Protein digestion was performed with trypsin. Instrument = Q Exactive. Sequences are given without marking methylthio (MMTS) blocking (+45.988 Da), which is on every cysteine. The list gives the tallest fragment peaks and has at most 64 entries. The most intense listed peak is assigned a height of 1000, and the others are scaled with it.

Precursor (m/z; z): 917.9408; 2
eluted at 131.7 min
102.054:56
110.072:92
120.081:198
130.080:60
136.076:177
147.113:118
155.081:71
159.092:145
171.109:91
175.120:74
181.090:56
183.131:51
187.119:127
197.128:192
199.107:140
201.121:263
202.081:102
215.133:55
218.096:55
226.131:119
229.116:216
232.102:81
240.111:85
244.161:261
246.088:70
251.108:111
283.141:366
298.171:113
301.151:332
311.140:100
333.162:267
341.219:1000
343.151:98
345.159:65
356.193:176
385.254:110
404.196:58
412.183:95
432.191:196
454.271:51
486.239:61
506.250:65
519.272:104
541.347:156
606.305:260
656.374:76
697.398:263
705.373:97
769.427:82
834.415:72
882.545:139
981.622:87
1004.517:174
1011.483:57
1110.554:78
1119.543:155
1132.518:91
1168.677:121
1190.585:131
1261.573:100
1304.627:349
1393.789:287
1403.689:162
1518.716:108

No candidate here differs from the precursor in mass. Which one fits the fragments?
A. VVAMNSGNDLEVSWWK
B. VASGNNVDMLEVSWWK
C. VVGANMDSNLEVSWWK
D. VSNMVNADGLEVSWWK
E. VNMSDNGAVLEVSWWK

VSNMVNADGLEVSWWK, choice D. Matched b and y ion counts: 5 for A, 5 for B, 5 for C, 12 for D and 8 for E.

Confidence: 0.99
Peak labels:
- b3-H2O, 283.14
- y11, 1304.63
- b3, 301.15
- y4, 606.31
- b4, 432.19
- y8, 1004.52
- y12, 1403.69
- y9, 1119.54
- immonium W, 159.09
- y10, 1190.59
- y1, 147.11
- y3, 519.27
- y5, 705.37
- y6, 834.42
- int. NMV, 345.16
- a4, 404.20
- immonium E, 102.05